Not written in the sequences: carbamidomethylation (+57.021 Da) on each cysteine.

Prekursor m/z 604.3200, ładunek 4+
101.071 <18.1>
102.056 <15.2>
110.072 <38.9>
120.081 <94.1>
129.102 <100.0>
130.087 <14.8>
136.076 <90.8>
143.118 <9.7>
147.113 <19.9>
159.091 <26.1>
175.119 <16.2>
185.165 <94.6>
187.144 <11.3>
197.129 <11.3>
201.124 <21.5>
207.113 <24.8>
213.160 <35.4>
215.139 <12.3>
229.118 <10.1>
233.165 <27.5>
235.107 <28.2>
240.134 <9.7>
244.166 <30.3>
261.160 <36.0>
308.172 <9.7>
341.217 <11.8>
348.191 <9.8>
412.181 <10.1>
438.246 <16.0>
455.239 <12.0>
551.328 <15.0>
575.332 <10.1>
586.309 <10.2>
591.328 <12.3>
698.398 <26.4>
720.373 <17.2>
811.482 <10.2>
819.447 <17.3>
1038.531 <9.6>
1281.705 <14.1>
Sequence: VIQGDGVDINTLQEIVEGMKQK - fairly high
PTMs: none; Theoretical neutral mass: 2413.2523 Da; Share of listed intensity explained: 36%; Bond coverage: 6 of 21; Source protein: Nicotinamide phosphoribosyltransferase (NAMPT, P43490); Stretches of unproven order: V1-I2, G4-I15, G18-Q21
Matched peaks:
101.071 <18.1> (imm(Q))
102.056 <15.2> (imm(E))
110.072 <38.9> (unassigned)
120.081 <94.1> (unassigned)
129.102 <100.0> (y1-H2O)
130.087 <14.8> (y1-NH3)
136.076 <90.8> (unassigned)
143.118 <9.7> (unassigned)
147.113 <19.9> (y1)
159.091 <26.1> (unassigned)
175.119 <16.2> (unassigned)
185.165 <94.6> (a2)
187.144 <11.3> (unassigned)
197.129 <11.3> (unassigned)
201.124 <21.5> (unassigned)
207.113 <24.8> (unassigned)
213.160 <35.4> (b2)
215.139 <12.3> (unassigned)
229.118 <10.1> (unassigned)
233.165 <27.5> (unassigned)
235.107 <28.2> (unassigned)
240.134 <9.7> (unassigned)
244.166 <30.3> (unassigned)
261.160 <36.0> (unassigned)
308.172 <9.7> (unassigned)
341.217 <11.8> (b3)
348.191 <9.8> (unassigned)
412.181 <10.1> (unassigned)
438.246 <16.0> (unassigned)
455.239 <12.0> (unassigned)
551.328 <15.0> (unassigned)
575.332 <10.1> (unassigned)
586.309 <10.2> (y10-H2O^2)
591.328 <12.3> (y5)
698.398 <26.4> (unassigned)
720.373 <17.2> (y6)
811.482 <10.2> (unassigned)
819.447 <17.3> (y7)
1038.531 <9.6> (unassigned)
1281.705 <14.1> (unassigned)

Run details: Material from Homo sapiens was analysed. Conditions of this sample: material: primary fibroblasts; treatment: interleukin 1-beta; extract: cytoplasmic fraction; method: Q Exactive, data-dependent, label-free. Protease for the digest: trypsin. Spectra were acquired by HCD fragmentation.